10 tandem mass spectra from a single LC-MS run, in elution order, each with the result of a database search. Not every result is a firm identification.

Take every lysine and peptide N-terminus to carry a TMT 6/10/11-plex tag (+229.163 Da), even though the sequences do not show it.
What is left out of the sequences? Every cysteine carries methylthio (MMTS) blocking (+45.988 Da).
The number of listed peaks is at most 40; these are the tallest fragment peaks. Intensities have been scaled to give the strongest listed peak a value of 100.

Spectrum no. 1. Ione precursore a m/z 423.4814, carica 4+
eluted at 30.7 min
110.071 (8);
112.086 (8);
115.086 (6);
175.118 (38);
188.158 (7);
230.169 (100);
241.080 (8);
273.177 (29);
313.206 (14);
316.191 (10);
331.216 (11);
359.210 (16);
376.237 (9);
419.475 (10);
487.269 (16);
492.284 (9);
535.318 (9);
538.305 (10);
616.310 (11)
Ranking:
#1 EQEREEKER (85%)
Peak labels:
175.12	y1
331.22	y3++
538.31	y6++
359.21	b1
487.27	b2
616.31	b3
112.09	Imm-R-NH3
230.17	tag ion

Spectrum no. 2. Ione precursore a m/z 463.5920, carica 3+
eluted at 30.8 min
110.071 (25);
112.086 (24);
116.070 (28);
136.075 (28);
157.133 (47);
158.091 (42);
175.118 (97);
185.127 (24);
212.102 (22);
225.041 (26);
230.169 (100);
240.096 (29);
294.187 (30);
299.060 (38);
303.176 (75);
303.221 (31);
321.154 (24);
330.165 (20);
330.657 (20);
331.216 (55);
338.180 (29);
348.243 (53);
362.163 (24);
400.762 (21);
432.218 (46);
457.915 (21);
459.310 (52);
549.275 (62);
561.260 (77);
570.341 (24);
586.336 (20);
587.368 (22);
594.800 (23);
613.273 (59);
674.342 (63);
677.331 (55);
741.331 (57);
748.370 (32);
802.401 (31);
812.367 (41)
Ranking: no reliable match

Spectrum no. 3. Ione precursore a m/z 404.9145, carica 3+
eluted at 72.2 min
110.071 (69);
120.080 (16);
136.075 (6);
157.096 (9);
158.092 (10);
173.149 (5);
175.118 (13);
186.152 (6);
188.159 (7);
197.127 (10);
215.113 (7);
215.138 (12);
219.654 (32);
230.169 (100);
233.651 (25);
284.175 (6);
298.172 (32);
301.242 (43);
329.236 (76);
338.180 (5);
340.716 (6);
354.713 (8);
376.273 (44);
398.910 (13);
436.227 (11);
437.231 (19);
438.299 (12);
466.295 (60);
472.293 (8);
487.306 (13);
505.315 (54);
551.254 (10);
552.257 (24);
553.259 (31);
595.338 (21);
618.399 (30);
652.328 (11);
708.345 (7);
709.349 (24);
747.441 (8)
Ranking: not identified

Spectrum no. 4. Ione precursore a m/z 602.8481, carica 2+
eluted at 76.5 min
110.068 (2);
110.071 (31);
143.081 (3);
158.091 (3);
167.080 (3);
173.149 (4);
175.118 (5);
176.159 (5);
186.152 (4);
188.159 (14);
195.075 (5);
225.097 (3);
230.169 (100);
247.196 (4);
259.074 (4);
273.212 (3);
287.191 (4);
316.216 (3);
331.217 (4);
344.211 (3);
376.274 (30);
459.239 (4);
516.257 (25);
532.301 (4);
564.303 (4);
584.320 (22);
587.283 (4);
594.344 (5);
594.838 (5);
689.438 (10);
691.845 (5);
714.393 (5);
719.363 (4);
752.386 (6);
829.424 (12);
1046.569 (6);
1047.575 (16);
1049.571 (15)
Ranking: no peptide assigned

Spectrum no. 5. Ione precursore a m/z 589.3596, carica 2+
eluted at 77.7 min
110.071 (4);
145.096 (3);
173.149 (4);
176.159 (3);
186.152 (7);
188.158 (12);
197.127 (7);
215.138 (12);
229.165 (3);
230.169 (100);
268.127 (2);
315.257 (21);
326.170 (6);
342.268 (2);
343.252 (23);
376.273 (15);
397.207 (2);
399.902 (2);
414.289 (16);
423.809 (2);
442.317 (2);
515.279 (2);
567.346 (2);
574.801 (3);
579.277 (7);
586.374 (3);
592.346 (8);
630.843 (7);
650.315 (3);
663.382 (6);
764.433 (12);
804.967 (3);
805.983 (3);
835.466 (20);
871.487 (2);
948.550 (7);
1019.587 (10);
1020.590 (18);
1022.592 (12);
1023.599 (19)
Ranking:
#1 LATASEK (70%)
#2 IATASEK (10%)
The I/L forms fit the peaks equally well.
Peak labels (best match):
376.27	y1
592.35	y3
663.38	y4
764.43	y5
835.47	y6
343.25	b1
414.29	b2
586.37	b4
315.26	a1
230.17	tag ion

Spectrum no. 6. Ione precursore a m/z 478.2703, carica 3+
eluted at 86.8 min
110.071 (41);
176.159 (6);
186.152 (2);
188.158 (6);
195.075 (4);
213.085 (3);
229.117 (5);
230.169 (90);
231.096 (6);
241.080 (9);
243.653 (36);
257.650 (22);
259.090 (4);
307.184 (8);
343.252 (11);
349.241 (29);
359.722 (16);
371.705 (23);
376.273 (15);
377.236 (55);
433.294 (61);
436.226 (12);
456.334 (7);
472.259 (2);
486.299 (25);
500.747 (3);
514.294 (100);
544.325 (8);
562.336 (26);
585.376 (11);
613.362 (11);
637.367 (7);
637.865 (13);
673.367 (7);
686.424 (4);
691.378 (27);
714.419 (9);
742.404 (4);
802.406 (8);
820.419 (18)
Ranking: no reliable match

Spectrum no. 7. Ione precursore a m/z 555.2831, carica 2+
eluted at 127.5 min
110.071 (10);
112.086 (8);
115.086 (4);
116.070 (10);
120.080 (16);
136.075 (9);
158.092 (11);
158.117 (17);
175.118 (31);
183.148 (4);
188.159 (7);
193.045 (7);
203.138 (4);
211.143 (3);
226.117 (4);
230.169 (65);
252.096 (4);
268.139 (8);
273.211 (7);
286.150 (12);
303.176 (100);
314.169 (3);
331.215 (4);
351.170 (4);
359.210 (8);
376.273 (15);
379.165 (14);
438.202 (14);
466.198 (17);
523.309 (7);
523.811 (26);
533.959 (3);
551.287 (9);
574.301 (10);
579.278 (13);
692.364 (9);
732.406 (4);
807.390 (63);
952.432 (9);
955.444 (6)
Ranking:
#1 CSLIDQR (85%)
Peak labels:
175.12	y1
303.18	y2
379.17	b1
466.20	b2
579.28	b3
692.36	b4
807.39	b5
158.09	y1-NH3
286.15	y2-NH3
351.17	a1
438.20	a2
551.29	a3
112.09	Imm-R-NH3
230.17	tag ion

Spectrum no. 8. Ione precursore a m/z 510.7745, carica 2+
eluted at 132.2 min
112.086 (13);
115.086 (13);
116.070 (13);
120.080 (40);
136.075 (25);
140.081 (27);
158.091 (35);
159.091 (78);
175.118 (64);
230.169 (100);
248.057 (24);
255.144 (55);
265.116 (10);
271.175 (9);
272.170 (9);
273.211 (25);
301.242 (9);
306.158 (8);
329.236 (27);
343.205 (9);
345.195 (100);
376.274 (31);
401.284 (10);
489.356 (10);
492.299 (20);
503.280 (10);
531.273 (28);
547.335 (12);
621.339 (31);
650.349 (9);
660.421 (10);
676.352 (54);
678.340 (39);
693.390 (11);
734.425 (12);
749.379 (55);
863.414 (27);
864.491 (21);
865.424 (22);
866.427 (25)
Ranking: unknown

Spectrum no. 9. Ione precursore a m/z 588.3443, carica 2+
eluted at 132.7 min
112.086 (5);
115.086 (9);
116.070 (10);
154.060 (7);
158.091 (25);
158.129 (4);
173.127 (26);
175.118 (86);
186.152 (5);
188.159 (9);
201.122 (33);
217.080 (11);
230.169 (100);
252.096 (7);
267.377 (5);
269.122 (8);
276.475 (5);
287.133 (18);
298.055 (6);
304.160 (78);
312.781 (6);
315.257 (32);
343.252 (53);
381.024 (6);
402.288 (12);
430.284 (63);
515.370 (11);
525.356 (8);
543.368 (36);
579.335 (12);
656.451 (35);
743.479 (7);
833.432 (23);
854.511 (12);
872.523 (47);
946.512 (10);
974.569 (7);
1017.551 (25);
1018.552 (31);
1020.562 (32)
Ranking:
#1 LSILSEER (95%)
Peak labels:
175.12	y1
304.16	y2
833.43	y7
343.25	b1
430.28	b2
543.37	b3
656.45	b4
743.48	b5
872.52	b6
158.09	y1-NH3
287.13	y2-NH3
525.36	b3-H2O
854.51	b6-H2O
315.26	a1
402.29	a2
515.37	a3
579.34	precursor-H2O++
173.13	int SI-CO
201.12	int SI
217.08	int SE
112.09	Imm-R-NH3
230.17	tag ion

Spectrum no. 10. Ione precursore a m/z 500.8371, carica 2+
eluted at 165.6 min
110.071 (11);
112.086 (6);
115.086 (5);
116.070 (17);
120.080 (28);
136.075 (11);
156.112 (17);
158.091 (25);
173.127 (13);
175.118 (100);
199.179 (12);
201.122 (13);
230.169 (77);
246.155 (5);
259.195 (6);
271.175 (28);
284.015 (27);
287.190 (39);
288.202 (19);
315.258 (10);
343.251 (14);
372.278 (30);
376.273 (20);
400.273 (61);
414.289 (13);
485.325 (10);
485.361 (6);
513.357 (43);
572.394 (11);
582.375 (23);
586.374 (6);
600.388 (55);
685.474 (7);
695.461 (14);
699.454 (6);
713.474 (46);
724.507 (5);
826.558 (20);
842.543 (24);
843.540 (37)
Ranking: unknown

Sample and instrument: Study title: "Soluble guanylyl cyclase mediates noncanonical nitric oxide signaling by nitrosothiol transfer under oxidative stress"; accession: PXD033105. The study's record names Mus musculus and Rattus norvegicus. Digestion protease: trypsin. Spectra were acquired on Q Exactive HF.